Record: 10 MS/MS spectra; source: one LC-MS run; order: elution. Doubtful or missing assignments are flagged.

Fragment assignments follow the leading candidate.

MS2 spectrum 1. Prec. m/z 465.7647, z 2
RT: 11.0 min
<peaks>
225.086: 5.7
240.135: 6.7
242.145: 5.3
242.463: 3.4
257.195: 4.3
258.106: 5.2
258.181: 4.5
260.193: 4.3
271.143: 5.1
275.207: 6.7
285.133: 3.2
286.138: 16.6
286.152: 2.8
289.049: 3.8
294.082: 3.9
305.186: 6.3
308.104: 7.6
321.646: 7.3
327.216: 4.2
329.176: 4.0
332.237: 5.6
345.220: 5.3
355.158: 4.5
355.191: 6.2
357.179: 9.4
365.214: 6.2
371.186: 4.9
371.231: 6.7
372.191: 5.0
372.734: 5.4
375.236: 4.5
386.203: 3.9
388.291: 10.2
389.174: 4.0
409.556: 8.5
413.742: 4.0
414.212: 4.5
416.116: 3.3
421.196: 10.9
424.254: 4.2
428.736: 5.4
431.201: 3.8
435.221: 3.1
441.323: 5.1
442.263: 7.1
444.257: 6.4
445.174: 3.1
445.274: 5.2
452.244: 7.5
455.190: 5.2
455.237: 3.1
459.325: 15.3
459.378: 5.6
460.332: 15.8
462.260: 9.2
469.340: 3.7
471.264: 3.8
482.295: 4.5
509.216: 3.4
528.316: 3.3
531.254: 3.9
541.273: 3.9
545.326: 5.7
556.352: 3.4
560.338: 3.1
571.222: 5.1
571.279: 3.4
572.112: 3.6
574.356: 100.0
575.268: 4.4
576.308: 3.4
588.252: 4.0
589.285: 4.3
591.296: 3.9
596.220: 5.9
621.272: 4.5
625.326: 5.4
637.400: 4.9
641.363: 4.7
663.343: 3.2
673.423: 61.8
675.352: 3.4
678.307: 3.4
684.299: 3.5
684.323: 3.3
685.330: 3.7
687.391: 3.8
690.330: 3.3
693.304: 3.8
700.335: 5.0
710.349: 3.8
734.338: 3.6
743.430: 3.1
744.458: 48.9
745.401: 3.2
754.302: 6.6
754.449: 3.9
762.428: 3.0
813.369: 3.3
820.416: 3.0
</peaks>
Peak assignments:
ion	m/z
y2 +KK	275.207
y3 +L	388.291
y4 +A	459.325
y5 +D	574.356
y6 +V	673.423
y7 +A	744.458
y7²⁺	372.734
b3 +DAA	258.106
b4 +V	357.179
y2-H2O	257.195
y2-NH3	258.181
y5-H2O	556.352
internal AVD	286.138
Peptide call: DAAVDALKK [secure, 99%]
Chemical formula: C40H71N11O14; Neutral mass: 929.515 Da; Residues the ladder does not order: D1-A2

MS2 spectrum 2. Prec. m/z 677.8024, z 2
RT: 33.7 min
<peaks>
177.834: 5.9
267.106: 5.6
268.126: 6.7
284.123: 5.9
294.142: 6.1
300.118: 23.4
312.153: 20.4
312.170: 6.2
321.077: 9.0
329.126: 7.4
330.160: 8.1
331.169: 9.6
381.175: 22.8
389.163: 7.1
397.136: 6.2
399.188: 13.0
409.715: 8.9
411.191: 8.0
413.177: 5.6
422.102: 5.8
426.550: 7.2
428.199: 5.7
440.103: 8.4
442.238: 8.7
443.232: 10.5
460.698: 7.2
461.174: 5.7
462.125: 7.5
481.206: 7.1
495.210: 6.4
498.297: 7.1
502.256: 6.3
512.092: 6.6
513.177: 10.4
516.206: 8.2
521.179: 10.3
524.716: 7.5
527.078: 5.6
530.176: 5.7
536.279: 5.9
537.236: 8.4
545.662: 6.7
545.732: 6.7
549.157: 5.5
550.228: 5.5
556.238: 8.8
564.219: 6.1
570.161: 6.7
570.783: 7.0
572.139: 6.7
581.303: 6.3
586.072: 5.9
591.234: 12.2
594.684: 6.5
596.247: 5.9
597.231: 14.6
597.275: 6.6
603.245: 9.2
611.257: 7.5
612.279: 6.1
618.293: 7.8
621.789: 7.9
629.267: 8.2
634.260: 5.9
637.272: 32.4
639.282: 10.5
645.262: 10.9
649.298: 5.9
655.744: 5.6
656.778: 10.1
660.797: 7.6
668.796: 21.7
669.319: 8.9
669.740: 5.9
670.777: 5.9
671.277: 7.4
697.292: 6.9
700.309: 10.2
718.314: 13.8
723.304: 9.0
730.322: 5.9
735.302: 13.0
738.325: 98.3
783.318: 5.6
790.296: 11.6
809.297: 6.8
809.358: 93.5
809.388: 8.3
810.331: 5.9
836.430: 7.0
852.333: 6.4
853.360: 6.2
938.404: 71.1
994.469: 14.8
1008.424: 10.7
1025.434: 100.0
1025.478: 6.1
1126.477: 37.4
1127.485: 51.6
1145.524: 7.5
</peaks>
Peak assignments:
ion	m/z
y5	637.272
y6 +T	738.325
y7 +A	809.358
y8 +E	938.404
y9 +S	1025.434
y10 +T	1126.477
b3 +DIT	330.160
b7	718.314
y8-H2O²⁺	460.698
y9-NH3	1008.424
b3-H2O	312.153
b4-H2O	399.188
b7-H2O	700.309
p-H2O²⁺	668.796
internal TSEA	389.163
internal TC[Carbamidomethyl]C[Carbamidomethyl]V	521.179
y10 iso1	1127.485
Peptide call: DITSEATC[Carbamidomethyl]C[Carbamidomethyl]VAK [secure, 99%]
Chemical formula: C53H91N15O22S2; Neutral mass: 1353.590 Da; Residues the ladder does not order: D1-I2, C8-K12

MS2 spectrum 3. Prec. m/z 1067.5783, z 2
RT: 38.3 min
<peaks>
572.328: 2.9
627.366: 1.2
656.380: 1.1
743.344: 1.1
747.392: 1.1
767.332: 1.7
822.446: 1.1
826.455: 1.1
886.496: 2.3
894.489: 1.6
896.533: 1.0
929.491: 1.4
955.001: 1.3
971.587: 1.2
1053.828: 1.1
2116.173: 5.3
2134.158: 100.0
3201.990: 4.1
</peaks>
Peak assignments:
ion	m/z
b5	572.328
b16²⁺	894.489
b17-NH3²⁺	929.491
p	2134.158
Peptide call: LLHAHTFGPQHNLAIHSLK [uncertain, 60%]
Neutral mass: 2133.142 Da

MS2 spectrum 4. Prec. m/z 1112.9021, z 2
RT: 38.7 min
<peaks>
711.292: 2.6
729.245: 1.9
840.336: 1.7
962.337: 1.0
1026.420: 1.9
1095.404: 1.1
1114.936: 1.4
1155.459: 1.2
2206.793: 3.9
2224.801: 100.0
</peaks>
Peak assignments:
ion	m/z
y6	711.292
y7 +E	840.336
y8 +W	1026.420
y9 +E	1155.459
b7-H2O	729.245
p	2224.801
Peptide call: EPC[Carbamidomethyl]GSDTC[Carbamidomethyl]YEWETC[Carbamidomethyl]SESK [uncertain, 60%]
Neutral mass: 2223.790 Da

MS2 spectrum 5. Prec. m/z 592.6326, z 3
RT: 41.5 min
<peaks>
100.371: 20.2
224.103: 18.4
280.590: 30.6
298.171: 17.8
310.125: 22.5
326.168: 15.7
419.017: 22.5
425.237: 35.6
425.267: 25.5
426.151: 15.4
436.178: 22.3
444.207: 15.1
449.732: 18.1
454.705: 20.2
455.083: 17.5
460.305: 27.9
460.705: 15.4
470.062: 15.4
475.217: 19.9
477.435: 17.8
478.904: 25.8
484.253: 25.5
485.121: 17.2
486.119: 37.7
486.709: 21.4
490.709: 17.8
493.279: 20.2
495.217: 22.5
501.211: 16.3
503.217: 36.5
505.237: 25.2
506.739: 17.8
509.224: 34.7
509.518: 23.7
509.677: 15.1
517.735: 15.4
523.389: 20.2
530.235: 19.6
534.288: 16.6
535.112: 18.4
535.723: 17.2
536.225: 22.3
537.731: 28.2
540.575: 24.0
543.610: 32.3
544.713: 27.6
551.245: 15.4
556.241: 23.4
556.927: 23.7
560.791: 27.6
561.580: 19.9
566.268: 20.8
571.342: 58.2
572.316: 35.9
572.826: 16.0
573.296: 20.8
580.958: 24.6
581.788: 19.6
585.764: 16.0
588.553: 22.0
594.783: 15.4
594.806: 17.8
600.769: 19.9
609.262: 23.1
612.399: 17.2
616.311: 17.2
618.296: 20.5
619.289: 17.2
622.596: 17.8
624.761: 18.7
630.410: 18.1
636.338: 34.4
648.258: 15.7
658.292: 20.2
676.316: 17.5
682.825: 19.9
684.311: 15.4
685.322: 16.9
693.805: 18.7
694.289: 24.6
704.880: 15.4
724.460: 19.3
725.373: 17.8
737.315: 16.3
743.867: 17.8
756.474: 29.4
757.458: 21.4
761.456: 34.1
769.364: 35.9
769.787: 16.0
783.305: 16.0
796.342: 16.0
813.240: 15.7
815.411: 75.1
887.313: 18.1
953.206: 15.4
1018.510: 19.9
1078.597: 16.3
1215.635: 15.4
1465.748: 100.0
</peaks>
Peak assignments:
ion	m/z
y4	460.305
y6 +AV	630.410
y7 +M	761.456
y13²⁺	636.338
y14²⁺ +H	704.880
y15 +G	1465.748
y16³⁺ +Y	543.610
b12²⁺	609.262
b16²⁺	815.411
y6-H2O	612.399
Peptide call: FYGHGHGGTTMAVSLLK [secure, 98%]
Chemical formula: C80H122N22O22S; Neutral mass: 1774.876 Da; Residues the ladder does not order: G5-T10, S14-L16

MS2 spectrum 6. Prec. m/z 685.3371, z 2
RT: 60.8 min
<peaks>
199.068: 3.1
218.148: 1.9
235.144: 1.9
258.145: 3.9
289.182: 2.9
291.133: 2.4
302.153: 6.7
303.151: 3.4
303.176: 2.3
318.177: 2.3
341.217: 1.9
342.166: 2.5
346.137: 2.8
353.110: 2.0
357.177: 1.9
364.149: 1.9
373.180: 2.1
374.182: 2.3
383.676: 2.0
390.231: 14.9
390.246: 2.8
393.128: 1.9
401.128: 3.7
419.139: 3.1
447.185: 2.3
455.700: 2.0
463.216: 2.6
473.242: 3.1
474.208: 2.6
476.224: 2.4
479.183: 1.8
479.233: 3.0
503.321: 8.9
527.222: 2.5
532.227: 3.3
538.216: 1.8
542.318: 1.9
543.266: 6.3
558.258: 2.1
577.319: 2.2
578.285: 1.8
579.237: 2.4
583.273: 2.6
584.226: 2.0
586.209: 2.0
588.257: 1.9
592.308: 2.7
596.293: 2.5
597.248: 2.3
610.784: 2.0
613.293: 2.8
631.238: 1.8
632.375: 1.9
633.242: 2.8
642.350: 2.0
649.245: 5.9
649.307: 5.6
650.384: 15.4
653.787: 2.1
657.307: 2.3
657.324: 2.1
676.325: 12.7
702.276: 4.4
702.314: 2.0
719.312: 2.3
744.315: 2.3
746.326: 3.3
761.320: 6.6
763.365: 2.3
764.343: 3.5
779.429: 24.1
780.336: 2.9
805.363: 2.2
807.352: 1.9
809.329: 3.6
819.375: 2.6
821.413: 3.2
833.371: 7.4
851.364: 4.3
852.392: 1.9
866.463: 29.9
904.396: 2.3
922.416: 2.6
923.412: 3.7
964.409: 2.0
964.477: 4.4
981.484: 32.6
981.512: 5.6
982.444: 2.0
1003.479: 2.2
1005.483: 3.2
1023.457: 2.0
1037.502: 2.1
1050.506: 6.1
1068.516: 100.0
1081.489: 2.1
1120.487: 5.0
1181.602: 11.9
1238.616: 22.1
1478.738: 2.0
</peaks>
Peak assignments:
ion	m/z
y2 +AK	218.148
y3 +A	289.182
y4 +T	390.231
y5 +L	503.321
y6 +F	650.384
y7 +E	779.429
y8 +S	866.463
y9 +D	981.484
y10 +S	1068.516
y11 +I	1181.602
y12 +G	1238.616
b3 +MGI	302.153
b10	1081.489
y6-H2O	632.375
y9-NH3	964.477
y10-H2O	1050.506
b7-H2O	702.276
p-H2O²⁺	676.325
internal GIS	258.145
internal SEF-H2O	346.137
internal SEF	364.149
internal SDSE	419.139
Peptide call: MGISDSEFLTAAK [secure, 99%]
Chemical formula: C59H96N14O21S; Neutral mass: 1368.660 Da; Residues the ladder does not order: A12-K13

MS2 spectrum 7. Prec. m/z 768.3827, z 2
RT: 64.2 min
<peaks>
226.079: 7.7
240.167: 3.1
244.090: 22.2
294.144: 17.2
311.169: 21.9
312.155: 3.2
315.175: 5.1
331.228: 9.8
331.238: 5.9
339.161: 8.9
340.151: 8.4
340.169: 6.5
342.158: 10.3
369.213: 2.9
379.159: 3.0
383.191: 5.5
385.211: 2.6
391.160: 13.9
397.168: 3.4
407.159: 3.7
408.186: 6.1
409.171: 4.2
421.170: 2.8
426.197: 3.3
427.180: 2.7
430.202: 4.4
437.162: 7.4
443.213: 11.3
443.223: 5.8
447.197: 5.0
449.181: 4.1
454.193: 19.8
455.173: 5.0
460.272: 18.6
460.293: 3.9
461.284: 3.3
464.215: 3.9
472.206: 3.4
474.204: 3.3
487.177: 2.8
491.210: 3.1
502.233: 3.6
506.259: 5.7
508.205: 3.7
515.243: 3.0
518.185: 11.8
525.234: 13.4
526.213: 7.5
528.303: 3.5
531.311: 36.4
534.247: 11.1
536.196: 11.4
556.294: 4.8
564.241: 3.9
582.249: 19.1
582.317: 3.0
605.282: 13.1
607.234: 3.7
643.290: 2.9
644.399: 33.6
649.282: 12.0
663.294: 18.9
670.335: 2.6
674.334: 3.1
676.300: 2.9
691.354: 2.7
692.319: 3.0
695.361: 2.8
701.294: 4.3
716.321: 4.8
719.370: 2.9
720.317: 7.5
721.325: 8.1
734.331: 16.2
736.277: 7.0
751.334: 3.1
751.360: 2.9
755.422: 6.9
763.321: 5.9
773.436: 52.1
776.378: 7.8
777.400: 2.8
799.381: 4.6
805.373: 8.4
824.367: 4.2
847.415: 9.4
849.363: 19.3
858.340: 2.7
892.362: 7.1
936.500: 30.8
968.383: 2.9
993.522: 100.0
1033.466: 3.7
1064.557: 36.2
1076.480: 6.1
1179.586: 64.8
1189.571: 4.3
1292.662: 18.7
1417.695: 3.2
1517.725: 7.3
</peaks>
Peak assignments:
ion	m/z
y3 +IAK	331.238
y4 +E	460.272
y5 +A	531.311
y6 +I	644.399
y7 +E	773.436
y8 +Y	936.500
y9 +G	993.522
y10 +A	1064.557
y11 +D	1179.586
y12 +I	1292.662
b2 +EN	244.090
b4 +ID	472.206
b7 +AGY	763.321
b8 +E	892.362
b10 +IA	1076.480
y7-H2O	755.422
b2-H2O	226.079
b3-H2O	339.161
b3-NH3	340.151
b4-H2O	454.193
b4-NH3	455.173
b5-H2O	525.234
b5-NH3	526.213
b6-H2O	582.249
internal AGYE	421.170
internal EIAE	443.213
Peptide call: ENIDAGYEIAEIAK [secure, 99%]
Chemical formula: C67H106N16O25; Neutral mass: 1534.751 Da; Residues the ladder does not order: E1-N2, I12-K14

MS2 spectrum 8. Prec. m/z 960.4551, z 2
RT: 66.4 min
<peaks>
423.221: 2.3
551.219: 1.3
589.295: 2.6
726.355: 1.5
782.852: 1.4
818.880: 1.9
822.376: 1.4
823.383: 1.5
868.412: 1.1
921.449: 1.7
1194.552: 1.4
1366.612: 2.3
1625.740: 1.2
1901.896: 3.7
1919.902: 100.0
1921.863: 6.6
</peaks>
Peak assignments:
ion	m/z
y4	551.219
y7 +LSA	822.376
y8 +V	921.449
y10 +SW	1194.552
y14²⁺	818.880
y15²⁺ +V	868.412
b6	589.295
b7 +H	726.355
p	1919.902
Peptide call: SPVSFAHSWVLSAESC[Carbamidomethyl]R [probable, 90%]
Chemical formula: C84H126N24O26S; Neutral mass: 1918.896 Da; Residues the ladder does not order: S1-P2, S4-A6, S8-W9, L11-A13, E14-R17

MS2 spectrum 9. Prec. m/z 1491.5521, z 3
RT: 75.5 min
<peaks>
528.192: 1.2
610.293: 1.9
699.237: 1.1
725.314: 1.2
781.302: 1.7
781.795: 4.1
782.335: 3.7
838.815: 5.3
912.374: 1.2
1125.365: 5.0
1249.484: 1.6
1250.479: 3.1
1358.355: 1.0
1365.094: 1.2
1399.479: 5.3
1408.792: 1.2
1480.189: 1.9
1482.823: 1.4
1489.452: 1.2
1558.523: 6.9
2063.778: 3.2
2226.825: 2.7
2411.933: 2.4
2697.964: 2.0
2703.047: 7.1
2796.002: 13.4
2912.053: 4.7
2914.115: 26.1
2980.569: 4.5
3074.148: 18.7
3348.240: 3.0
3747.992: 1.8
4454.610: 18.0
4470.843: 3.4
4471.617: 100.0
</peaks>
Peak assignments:
ion	m/z
y5	610.293
y6 +D	725.314
y7 +G	782.335
y13²⁺	781.302
y14²⁺ +D	838.815
y17 +C[Carbamidomethyl]QV	2063.778
y18 +Y	2226.825
y20 +GQ	2411.933
y23 +GFS	2703.047
y28	3348.240
b9	1125.365
b12 +C[Carbamidomethyl]IC[Carbamidomethyl]	1558.523
b22	2697.964
b24 +VD	2912.053
Peptide call: C[Carbamidomethyl]VDEDDDFEC[Carbamidomethyl]IC[Carbamidomethyl]PDGFSGQYC[Carbamidomethyl]QVDPDDC[Carbamidomethyl]YEGDGQSYR [probable, 90%]
Chemical formula: C182H254N48O75S5; Neutral mass: 4471.634 Da; Residues the ladder does not order: C1-E9, C10-C12, P13-D14, G15-S17, G18-Q19, C21-Q22, P25-E30, G33-R37

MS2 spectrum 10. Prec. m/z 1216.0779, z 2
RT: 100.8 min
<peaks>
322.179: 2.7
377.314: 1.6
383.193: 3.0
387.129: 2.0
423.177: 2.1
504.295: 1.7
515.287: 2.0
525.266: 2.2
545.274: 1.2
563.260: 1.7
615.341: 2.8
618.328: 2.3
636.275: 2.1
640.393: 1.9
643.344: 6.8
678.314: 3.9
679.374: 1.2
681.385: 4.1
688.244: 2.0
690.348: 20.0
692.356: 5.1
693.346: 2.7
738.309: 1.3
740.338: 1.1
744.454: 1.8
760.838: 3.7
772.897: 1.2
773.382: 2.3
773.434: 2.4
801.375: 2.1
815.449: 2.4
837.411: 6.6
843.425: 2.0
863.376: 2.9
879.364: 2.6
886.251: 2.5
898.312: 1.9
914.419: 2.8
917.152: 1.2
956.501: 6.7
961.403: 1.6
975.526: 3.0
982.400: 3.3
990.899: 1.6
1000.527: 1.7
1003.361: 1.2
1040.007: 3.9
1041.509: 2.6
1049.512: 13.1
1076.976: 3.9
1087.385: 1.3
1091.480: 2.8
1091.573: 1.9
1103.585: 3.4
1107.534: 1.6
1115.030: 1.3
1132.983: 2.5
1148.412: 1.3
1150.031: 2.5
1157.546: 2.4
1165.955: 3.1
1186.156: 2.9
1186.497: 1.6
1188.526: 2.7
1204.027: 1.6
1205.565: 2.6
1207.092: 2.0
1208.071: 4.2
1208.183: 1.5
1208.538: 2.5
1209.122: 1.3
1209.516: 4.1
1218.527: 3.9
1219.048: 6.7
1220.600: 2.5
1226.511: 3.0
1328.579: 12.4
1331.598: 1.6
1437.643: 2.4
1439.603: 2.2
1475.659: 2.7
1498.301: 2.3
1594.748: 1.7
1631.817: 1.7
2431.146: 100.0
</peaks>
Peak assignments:
ion	m/z
y6	690.348
y7 +F	837.411
y9 +GF	1041.509
y11²⁺ +DD	636.275
y12 +G	1328.579
y13 +F	1475.659
y19²⁺	1049.512
b6	643.344
b8 +EA	843.425
b9 +L	956.501
b10 +F	1103.585
b15	1594.748
p-H2O²⁺	1207.092
p	2431.146
Peptide call: GFEPIVEALFGDDGFFPDTVMK [probable, 90%]
Chemical formula: C114H163N23O34S; Neutral mass: 2430.141 Da; Residues the ladder does not order: G1-E3, P4-V6, E7-A8, G14-F15, P17-K22

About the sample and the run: Digested with trypsin. MS/MS acquired on timsTOF Pro.